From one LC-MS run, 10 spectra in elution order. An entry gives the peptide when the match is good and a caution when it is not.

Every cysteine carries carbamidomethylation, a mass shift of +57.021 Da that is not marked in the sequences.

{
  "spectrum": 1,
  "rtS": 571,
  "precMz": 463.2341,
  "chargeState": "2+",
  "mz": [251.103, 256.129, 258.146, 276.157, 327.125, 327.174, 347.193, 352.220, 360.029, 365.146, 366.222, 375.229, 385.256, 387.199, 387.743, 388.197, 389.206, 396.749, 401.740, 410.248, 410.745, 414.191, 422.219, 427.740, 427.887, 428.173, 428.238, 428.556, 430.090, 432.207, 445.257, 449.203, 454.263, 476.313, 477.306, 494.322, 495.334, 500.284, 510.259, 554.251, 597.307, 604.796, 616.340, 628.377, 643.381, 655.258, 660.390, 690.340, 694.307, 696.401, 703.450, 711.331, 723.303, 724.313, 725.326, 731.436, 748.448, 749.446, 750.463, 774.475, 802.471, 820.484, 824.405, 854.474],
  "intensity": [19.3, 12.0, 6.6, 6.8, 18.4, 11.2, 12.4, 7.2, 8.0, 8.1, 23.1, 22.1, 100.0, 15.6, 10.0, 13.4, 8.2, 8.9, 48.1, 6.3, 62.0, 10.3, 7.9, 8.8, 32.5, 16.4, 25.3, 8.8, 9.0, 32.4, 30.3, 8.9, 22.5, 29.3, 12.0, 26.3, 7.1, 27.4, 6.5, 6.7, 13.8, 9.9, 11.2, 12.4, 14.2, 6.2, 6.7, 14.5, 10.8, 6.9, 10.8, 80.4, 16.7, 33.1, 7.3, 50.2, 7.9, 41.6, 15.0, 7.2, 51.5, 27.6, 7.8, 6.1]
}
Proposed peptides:
#1 TLNSYAEK: 90%
Modified residues: none | Theoretical neutral mass: 924.4553 Da | Mass error: -1.7 ppm | Bond coverage: 5 of 7 | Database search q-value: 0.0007 | Protein's organism: Myxococcus xanthus | Neutral mass: 924.454 Da | Stretches of unproven order: N3-S4, E7-K8
Marked peaks: y2-H2O = 258.146, y2 = 276.157, y3 = 347.193, y4 = 510.259, y6-NH3 = 694.307, y6 = 711.331, y7 = 824.405

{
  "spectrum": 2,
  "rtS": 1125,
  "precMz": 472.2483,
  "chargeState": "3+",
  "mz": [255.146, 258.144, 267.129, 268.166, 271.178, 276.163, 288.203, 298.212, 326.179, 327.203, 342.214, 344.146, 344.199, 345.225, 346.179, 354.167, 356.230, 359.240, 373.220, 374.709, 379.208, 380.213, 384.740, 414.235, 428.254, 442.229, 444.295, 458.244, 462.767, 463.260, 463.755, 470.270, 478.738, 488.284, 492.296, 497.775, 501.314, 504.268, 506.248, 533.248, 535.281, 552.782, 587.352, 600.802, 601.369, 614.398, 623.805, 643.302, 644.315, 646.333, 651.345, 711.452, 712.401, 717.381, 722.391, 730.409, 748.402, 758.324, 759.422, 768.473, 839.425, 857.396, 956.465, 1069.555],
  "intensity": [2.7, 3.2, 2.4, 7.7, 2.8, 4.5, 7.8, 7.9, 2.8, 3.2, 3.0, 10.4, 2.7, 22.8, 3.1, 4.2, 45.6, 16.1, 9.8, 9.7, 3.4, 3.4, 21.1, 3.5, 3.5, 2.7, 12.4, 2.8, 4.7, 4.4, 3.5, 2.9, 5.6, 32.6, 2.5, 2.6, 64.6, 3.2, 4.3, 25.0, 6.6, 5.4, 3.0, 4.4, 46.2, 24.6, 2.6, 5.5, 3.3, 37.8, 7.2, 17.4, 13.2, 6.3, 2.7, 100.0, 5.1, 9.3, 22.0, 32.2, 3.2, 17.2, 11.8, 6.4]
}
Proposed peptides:
#1 LTMLVVDHTEEK: 90%
Modified residues: none | Theoretical neutral mass: 1413.7174 Da | Mass error: +4.0 ppm | Bond coverage: 7 of 11 | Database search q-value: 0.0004 | Neutral mass: 1413.723 Da | Stretches of unproven order: L1-T2, T9-K12
Marked peaks: y2-H2O = 258.144, b3 = 346.179, y8^2+ = 478.738, y4 = 506.248, y9^2+ = 535.281, y10^2+ = 600.802, y5 = 643.302, y6 = 758.324, y7 = 857.396, y8 = 956.465, y9 = 1069.555
Likely interfering peptide: SSGPLGVGLR (2+), giving y2 = 288.203, y3 = 345.225, b5 = 442.229, y4 = 444.295, y5 = 501.314, y6 = 614.398, y7 = 711.452, y8 = 768.473

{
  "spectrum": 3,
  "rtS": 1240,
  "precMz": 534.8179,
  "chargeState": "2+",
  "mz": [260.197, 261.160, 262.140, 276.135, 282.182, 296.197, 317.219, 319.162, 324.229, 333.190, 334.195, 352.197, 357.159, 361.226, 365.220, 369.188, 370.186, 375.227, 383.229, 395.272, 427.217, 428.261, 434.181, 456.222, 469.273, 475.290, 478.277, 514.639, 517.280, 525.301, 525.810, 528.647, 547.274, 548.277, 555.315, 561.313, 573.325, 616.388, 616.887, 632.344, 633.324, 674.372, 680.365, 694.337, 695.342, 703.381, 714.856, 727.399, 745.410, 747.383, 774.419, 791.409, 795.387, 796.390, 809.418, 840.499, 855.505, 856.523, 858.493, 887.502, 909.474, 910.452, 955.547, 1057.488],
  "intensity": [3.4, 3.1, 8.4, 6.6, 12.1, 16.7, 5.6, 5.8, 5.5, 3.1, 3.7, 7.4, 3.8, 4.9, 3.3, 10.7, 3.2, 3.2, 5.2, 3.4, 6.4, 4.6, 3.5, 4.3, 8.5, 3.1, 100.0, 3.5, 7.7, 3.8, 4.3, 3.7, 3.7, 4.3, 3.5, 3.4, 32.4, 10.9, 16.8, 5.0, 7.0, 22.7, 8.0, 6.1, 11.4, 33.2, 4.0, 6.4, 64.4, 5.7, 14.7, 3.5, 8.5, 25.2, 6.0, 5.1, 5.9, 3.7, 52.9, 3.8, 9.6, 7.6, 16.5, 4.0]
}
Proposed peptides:
#1 LPLATPTLDK: 99%
Modified residues: none | Theoretical neutral mass: 1067.6227 Da | Mass error: -1.3 ppm | Bond coverage: 7 of 9 | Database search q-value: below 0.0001 | Neutral mass: 1067.621 Da | Stretches of unproven order: P6-T7, D9-K10
Marked peaks: y2 = 262.140, PLA internal = 282.182, b3 = 324.229, y3 = 375.227, PLAT internal = 383.229, PTLD internal = 427.217, y9-H2O^2+ = 469.273, y9^2+ = 478.277, p-H2O^2+ = 525.810, y5-H2O = 555.315, y5 = 573.325, y6 = 674.372, y7-H2O = 727.399, y7 = 745.410, y8 = 858.493, y9 = 955.547
Likely interfering peptide: SAITFIDGDK (2+), giving y3 = 319.162, y5 = 547.274, y6 = 694.337, y7 = 795.387

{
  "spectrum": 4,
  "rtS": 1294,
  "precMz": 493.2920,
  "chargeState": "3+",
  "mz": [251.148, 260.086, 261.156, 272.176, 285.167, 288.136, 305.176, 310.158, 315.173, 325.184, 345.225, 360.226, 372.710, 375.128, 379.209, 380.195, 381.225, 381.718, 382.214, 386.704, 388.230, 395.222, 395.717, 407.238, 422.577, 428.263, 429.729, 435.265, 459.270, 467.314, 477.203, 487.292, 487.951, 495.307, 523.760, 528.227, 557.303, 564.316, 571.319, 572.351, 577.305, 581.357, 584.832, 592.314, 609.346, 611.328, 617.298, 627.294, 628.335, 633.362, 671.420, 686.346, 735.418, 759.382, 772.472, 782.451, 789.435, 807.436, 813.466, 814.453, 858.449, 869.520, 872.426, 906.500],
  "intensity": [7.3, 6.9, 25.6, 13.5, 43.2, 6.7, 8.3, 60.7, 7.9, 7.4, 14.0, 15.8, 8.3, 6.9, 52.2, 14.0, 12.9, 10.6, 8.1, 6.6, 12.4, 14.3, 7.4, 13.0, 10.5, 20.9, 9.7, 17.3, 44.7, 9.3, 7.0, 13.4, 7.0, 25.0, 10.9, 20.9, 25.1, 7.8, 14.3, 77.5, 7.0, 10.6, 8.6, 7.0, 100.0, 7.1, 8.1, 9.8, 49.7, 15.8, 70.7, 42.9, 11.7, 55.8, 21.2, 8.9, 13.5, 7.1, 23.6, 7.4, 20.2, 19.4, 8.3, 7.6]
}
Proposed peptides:
#1 RQPLNPTVINLGR: 99%
Modified residues: none | Theoretical neutral mass: 1476.8525 Da | Mass error: +1.1 ppm | Bond coverage: 9 of 12 | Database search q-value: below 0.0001 | Neutral mass: 1476.854 Da | Stretches of unproven order: R1-Q2, L11-R13
Marked peaks: b2 = 285.167, b5^2+ = 305.176, PLN internal = 325.184, y3 = 345.225, b3 = 382.214, b7-H2O^2+ = 395.222, b7-NH3^2+ = 395.717, y8^2+ = 435.265, y4 = 459.270, p-H2O^3+ = 487.292, b4 = 495.307, y5 = 572.351, b5-NH3 = 592.314, b5 = 609.346, y6 = 671.420, y7 = 772.472, b7-H2O = 789.435, b7 = 807.436, y8 = 869.520, b8 = 906.500

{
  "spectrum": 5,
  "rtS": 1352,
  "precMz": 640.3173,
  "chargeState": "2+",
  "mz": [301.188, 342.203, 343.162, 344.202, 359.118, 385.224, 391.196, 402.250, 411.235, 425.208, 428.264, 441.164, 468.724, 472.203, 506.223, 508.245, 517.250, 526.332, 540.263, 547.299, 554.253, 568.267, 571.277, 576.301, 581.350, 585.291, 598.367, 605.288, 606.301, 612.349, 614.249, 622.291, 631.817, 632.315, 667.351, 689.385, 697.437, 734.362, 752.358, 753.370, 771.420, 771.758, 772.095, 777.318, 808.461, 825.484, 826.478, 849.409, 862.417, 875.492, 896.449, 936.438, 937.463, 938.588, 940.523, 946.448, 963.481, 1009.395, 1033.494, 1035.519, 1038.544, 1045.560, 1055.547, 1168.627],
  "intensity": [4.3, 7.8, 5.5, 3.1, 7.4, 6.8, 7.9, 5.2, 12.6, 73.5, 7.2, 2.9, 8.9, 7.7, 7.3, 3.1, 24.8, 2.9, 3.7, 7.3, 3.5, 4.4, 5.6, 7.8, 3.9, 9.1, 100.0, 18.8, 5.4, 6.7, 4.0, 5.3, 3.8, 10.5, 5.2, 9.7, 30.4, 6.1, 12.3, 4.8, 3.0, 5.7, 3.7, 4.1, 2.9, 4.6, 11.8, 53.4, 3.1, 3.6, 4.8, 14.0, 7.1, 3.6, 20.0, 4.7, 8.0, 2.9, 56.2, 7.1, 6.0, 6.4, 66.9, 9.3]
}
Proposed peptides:
#1 FVPSPFVDSER: 99%
Modified residues: none | Theoretical neutral mass: 1278.6245 Da | Mass error: -3.4 ppm | Bond coverage: 7 of 10 | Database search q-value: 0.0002 | Protein's organism: Myxococcus xanthus | Neutral mass: 1278.620 Da | Stretches of unproven order: F1-V2, S9-R11
Marked peaks: y3 = 391.196, y7^2+ = 425.208, y8^2+ = 468.724, y4 = 506.223, y9-H2O^2+ = 508.245, y9^2+ = 517.250, y5 = 605.288, y6 = 752.358, y7 = 849.409, y8 = 936.438, y9 = 1033.494

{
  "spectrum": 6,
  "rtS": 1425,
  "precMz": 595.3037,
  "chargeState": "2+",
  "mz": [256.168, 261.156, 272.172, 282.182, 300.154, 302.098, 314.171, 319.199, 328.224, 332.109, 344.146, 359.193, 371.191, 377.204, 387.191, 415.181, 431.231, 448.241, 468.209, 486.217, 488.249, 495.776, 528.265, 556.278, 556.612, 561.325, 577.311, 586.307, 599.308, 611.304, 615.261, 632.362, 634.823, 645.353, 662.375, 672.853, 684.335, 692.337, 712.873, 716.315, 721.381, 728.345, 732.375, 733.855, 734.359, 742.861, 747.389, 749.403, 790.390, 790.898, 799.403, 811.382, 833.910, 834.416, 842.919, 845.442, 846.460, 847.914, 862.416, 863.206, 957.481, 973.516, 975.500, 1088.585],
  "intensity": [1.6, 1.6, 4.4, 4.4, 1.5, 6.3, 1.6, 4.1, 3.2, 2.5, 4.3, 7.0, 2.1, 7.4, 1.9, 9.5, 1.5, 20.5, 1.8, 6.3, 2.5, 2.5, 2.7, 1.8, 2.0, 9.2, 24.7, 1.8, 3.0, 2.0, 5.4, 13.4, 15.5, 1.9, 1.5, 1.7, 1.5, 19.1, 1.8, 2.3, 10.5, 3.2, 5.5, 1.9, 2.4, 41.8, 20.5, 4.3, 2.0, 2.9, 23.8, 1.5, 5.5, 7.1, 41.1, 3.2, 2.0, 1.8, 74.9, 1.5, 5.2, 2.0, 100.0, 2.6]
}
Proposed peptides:
#1 DVEAWFLGPR: 80%
Neutral mass: 1188.593 Da
Marked peaks: y2 = 272.172, VEA internal = 300.154, b3 = 344.146, b4 = 415.181, y8^2+ = 488.249, p-H2O^2+ = 586.307, y7 = 846.460, y8-H2O = 957.481, y8 = 975.500

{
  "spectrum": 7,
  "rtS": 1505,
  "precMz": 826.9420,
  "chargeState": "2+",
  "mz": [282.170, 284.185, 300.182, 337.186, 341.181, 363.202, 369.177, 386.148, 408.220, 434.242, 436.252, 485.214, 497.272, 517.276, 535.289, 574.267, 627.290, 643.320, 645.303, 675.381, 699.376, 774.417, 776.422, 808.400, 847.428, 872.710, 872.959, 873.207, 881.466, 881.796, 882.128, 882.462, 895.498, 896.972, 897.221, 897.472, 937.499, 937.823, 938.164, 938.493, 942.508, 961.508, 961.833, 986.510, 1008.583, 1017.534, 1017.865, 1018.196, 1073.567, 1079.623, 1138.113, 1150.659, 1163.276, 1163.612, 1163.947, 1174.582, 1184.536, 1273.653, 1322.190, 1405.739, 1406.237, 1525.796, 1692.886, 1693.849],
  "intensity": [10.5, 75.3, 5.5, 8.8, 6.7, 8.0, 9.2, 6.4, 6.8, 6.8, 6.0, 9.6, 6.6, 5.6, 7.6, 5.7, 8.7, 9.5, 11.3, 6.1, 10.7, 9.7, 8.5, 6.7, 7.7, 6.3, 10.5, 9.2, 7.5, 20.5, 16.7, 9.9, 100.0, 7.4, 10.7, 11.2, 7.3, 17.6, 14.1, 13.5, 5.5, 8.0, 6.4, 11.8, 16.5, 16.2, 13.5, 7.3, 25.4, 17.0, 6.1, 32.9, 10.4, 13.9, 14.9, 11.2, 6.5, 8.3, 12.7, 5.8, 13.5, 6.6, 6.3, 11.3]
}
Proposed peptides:
#1 AACTVAAIPVPIEQGR: 90%
Modified residues: only the fixed ones | Theoretical neutral mass: 1651.8716 Da | Mass error: -1.3 ppm | Bond coverage: 5 of 15 | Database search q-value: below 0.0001 | Protein's organism: Myxococcus xanthus | Neutral mass: 1651.869 Da | Stretches of unproven order: A1-V5, P9-V10, P11-R16
Marked peaks: b4-H2O = 386.148, b5-H2O = 485.214, b6 = 574.267, b7-H2O = 627.290, b7 = 645.303, y6 = 699.376, y8 = 895.498, y9 = 1008.583, y10 = 1079.623, y11 = 1150.659

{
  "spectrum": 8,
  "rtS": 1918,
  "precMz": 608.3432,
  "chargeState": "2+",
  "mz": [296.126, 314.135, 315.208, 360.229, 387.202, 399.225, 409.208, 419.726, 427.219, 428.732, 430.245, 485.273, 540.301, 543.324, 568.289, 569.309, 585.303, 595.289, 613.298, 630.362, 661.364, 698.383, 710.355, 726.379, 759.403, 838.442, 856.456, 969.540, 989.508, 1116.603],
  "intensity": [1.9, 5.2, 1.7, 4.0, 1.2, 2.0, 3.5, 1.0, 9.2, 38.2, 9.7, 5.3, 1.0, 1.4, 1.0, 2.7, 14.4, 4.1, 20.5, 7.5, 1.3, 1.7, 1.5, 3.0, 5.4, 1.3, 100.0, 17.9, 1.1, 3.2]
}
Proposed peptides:
#1 VFIPESLWPK: 99%
Modified residues: none | Theoretical neutral mass: 1214.6699 Da | Mass error: +1.6 ppm | Bond coverage: 7 of 9 | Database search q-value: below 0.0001 | Neutral mass: 1214.672 Da | Stretches of unproven order: W8-K10
Marked peaks: PES-H2O internal = 296.126, PES internal = 314.135, b3 = 360.229, SLW internal = 387.202, y7-H2O^2+ = 419.726, IPES internal = 427.219, y7^2+ = 428.732, y3 = 430.245, y8^2+ = 485.273, y4 = 543.324, PESLW internal = 613.298, y5 = 630.362, PESLWP internal = 710.355, y6 = 759.403, y7-H2O = 838.442, y7 = 856.456, y8 = 969.540, y9 = 1116.603

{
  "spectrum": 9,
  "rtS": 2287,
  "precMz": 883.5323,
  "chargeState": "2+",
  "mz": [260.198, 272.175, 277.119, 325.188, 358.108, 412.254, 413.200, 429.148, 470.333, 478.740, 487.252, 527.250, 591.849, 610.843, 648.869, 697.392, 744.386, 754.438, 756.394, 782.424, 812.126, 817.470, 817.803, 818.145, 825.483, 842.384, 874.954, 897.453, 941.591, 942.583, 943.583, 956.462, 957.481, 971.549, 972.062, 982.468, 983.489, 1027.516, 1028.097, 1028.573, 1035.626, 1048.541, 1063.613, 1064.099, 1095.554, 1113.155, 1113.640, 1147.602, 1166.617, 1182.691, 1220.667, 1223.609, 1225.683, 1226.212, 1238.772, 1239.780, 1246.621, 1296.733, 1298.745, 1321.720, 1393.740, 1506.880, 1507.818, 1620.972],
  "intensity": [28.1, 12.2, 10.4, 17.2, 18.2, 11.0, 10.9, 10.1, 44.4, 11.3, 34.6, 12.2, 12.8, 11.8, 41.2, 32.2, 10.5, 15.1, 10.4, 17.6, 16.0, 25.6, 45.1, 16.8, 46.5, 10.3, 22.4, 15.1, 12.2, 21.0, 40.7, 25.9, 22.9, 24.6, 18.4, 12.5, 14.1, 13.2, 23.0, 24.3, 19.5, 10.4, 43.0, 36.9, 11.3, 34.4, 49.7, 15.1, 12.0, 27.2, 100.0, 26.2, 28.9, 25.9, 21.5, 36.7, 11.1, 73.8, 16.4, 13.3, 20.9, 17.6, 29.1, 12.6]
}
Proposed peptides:
#1 LRLELAEPLFNPLLK: 90%
Modified residues: none | Theoretical neutral mass: 1765.0502 Da | Mass error: -0.1 ppm | Bond coverage: 6 of 14 | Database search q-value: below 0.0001 | Neutral mass: 1765.050 Da | Stretches of unproven order: L1-E7, P8-L9, L14-K15
Marked peaks: y2 = 260.198, NPL internal = 325.188, y4 = 470.333, b10^2+ = 591.849, b11^2+ = 648.869, b12^2+ = 697.392, b7 = 825.483, y8 = 941.591, b9 = 1035.626, b10 = 1182.691, b11 = 1296.733, b13 = 1506.880

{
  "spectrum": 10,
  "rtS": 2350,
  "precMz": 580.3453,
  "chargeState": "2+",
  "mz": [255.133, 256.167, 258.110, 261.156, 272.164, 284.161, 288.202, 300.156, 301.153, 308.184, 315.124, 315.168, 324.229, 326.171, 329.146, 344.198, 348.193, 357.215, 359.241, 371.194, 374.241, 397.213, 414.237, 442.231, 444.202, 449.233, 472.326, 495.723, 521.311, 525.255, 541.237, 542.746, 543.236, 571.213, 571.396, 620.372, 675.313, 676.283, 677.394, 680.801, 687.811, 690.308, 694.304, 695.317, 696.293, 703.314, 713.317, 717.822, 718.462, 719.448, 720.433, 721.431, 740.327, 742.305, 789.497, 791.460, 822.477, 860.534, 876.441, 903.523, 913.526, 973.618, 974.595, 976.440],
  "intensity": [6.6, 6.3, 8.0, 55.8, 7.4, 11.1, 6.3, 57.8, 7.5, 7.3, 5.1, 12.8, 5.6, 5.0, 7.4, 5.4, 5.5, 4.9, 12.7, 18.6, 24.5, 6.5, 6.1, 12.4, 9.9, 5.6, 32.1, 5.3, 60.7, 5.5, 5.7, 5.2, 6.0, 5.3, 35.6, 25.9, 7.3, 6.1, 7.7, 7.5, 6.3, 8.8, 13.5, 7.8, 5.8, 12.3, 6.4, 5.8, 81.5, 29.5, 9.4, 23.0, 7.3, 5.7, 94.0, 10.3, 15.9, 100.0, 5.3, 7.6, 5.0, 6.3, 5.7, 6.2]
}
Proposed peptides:
#1 DALAAFVIALR: 99%
Modified residues: none | Theoretical neutral mass: 1158.6761 Da | Mass error: -0.0 ppm | Bond coverage: 8 of 10 | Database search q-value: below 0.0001 | Neutral mass: 1158.676 Da | Stretches of unproven order: D1-A2, L10-R11
Marked peaks: ALA internal = 256.167, a3 = 272.164, y2 = 288.202, b3 = 300.156, y3 = 359.241, b4 = 371.194, a5 = 414.237, b5 = 442.231, y4 = 472.326, y5 = 571.396, y6 = 718.462, y7 = 789.497, y8 = 860.534, y9 = 973.618

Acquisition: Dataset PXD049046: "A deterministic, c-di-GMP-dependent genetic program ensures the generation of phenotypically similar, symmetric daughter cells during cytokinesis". Biological source: Myxococcus xanthus. Sample details: material: cells; treatment: biotin 100 µM and cephalexin 35 µg/ml; time: 4 h; medium: 1% CTT liquid medium; extract: streptavidin enrichment of biotinylated proteins, on-bead tryptic digest. Proteins were subjected to digestion with trypsin. Acquisition details: instrument Orbitrap Exploris 480, fragmentation HCD.